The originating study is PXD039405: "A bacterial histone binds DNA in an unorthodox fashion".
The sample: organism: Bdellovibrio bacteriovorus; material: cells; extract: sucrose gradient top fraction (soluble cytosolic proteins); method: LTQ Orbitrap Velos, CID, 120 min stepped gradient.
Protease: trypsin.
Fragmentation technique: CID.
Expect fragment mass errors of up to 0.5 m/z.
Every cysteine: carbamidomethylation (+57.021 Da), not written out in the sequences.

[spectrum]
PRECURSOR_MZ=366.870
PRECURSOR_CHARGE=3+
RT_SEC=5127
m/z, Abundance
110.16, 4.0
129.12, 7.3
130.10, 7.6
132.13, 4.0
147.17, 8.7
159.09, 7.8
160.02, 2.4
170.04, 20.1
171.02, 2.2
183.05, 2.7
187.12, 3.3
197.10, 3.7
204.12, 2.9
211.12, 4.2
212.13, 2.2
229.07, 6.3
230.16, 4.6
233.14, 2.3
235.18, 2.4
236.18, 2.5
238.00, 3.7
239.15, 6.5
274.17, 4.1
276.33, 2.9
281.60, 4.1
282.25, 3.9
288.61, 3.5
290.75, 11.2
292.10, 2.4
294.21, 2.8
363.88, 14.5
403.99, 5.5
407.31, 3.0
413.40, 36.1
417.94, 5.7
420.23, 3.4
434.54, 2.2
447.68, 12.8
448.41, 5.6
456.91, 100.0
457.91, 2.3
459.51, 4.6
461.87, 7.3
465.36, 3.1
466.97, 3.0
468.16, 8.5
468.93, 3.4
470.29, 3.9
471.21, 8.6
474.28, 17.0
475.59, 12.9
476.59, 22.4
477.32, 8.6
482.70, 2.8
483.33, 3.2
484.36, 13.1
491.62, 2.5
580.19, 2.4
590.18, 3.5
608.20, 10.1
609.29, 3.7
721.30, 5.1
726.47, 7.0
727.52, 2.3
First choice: WSVDHLITK
Match confidence: firm, 99%
Could also be: none close
Mods: none
Matched intensity: 44%
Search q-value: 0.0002
Order not fixed by the main ion series: D4-H5, L6-T8
Assignments: 147.17 y1 | 474.28 y4 | 726.47 y6 | 363.88 y6^2 | 413.40 y7^2 | 456.91 y8^2 | 274.17 b2 | 476.59 b8^2 | 110.16 imm. H | 727.52 y6 iso1